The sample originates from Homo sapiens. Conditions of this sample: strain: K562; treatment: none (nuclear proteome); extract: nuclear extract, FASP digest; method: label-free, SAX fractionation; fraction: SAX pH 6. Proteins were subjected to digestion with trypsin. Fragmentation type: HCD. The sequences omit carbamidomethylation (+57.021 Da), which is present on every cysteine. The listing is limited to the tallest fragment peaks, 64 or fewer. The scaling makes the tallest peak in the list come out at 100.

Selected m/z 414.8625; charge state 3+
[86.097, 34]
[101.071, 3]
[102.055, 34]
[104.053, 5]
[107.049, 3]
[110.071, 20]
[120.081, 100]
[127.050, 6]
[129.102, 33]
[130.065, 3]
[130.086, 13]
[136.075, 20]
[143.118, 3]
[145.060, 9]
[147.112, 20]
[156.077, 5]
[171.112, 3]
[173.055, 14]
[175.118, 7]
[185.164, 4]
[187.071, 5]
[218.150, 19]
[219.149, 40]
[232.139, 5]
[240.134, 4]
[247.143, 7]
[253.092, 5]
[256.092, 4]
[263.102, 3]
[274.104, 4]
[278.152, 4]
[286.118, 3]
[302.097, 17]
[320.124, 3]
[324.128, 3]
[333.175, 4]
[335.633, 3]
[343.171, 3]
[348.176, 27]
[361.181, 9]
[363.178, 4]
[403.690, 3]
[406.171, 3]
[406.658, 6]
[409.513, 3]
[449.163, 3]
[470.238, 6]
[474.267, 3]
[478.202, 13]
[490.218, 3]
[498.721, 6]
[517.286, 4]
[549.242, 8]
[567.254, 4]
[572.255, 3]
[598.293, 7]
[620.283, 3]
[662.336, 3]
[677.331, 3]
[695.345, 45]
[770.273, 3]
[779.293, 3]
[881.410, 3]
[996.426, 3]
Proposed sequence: VFN[Deamidated]GEPGAHDAK
Estimated probability: 0.99
Precursor neutral mass: 1241.566 Da
Residues whose order the peaks leave open: G4-E5, G7-A8
Fragment assignments:
imm(E): 102.055
imm(H): 110.071
imm(F): 120.081
y1-H2O+: 129.102
y1-NH3+: 130.086
internal N[Deamidated]G-CO: 145.060
y1+: 147.112
internal N[Deamidated]G: 173.055
internal GE: 187.071
y2+: 218.150
a2+: 219.149
b2+: 247.143
internal HD: 253.092
internal FN[Deamidated]: 263.102
internal N[Deamidated]GE: 302.097
internal FN[Deamidated]G: 320.124
internal AHD: 324.128
y3+: 333.175
y7++: 348.176
internal PGAH: 363.178
y8-H2O++: 403.690
internal FN[Deamidated]GE: 449.163
y4+: 470.238
internal PGAHD: 478.202
y10++: 498.721
internal PGAHDA: 549.242
y11++: 572.255
y6+: 598.293
y7-H2O+: 677.331
y7+: 695.345
y9+: 881.410
y10+: 996.426